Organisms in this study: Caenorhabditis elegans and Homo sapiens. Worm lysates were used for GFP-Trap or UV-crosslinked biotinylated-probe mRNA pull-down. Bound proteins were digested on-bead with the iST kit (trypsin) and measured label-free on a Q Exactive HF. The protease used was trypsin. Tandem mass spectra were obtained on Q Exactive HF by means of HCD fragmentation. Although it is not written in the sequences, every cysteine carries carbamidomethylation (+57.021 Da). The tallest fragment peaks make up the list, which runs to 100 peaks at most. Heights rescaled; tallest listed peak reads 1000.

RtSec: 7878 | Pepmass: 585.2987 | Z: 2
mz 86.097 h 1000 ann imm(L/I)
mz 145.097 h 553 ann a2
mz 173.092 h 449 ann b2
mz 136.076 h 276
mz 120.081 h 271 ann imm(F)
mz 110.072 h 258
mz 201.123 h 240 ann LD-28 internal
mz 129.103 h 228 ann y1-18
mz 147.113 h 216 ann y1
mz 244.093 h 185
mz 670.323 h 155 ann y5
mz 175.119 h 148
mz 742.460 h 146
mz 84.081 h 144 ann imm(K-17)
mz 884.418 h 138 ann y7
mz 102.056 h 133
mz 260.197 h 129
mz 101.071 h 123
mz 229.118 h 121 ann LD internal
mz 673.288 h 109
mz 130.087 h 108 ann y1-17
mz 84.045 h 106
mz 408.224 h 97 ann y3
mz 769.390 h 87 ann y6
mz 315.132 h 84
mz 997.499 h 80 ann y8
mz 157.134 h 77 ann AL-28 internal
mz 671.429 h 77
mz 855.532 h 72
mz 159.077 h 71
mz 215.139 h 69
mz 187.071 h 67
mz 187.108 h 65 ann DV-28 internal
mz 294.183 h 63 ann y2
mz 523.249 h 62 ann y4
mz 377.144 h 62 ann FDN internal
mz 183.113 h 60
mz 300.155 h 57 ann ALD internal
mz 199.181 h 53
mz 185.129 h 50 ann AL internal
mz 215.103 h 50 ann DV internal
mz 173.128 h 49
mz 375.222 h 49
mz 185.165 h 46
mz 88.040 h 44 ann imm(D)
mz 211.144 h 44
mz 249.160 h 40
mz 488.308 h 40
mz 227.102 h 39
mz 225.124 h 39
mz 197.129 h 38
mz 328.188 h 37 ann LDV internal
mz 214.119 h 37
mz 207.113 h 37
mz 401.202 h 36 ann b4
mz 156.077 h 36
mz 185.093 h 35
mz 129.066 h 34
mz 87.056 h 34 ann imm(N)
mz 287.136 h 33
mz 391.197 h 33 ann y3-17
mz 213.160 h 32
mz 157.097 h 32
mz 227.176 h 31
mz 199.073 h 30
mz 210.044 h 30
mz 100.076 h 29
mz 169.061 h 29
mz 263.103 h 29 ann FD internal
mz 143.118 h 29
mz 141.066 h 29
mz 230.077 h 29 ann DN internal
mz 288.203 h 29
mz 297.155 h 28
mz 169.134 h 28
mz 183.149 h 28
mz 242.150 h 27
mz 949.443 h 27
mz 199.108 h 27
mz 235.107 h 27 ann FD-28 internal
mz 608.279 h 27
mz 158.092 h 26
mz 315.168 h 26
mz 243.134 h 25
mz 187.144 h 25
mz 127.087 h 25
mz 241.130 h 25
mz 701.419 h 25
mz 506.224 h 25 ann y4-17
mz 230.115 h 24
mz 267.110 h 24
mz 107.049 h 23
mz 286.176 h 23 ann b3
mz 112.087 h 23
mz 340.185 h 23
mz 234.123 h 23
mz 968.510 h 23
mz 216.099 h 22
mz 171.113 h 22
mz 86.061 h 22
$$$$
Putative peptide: TALDVFDNFK
P(correct): 0.99
Not ruled out: none
PTMs: none
Formula: C54H80N12O17
Monoisotopic mass: 1168.5764 Da
From protein: Protein containing ALS2cr12 (ALS2CR12) signature (pals-39, B6EU64)
Location: 16-25
Neutral mass: 1168.583 Da